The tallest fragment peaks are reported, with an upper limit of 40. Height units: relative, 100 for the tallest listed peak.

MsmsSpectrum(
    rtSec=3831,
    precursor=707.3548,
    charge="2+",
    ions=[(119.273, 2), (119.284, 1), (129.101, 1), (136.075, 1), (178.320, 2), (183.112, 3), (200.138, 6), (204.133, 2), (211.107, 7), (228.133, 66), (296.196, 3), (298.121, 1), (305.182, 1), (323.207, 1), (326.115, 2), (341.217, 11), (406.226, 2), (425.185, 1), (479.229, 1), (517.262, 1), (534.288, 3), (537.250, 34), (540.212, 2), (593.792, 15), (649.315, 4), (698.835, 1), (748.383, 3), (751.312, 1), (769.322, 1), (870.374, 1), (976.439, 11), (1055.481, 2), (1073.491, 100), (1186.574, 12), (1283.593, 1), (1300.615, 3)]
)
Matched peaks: 204.133 -> y(2)+ | 305.182 -> y(3)+ | 406.226 -> y(4)+ | 534.288 -> y(5)+ | 649.315 -> y(6)+ | 748.383 -> y(7)+ | 976.439 -> y(8)+ | 1073.491 -> y(9)+ | 537.250 -> y(9)++ | 1186.574 -> y(10)+ | 593.792 -> y(10)++ | 1300.615 -> y(11)+ | 228.133 -> b(2)+ | 341.217 -> b(3)+ | 129.101 -> y(1)-H2O+ | 517.262 -> y(5)-NH3+ | 1055.481 -> y(9)-H2O+ | 1283.593 -> y(11)-NH3+ | 211.107 -> b(2)-NH3+ | 323.207 -> b(3)-H2O+ | 200.138 -> a(2)+ | 698.835 -> precursor-NH3++ | 298.121 -> int PC(+125.05)-CO | 326.115 -> int PC(+125.05) | 425.185 -> int PC(+125.05)V | 540.212 -> int PC(+125.05)VD | 769.322 -> int PC(+125.05)VDQT
Suggested sequence: INLPC(+125.05)VDQTTGK (prob. 99%)
Modified residues: N-ethylmaleimide on C5; Mass error: -1.4 ppm; Share of listed intensity explained: 95%; Measured neutral mass: 1412.695 Da; Order not shown by the fragments: G11-K12

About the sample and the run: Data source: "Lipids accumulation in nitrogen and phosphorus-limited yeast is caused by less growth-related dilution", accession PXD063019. Species in the dataset: Yarrowia lipolytica and Rhodotorula toruloides. Proteins were digested with trypsin. Fragmentation type: HCD.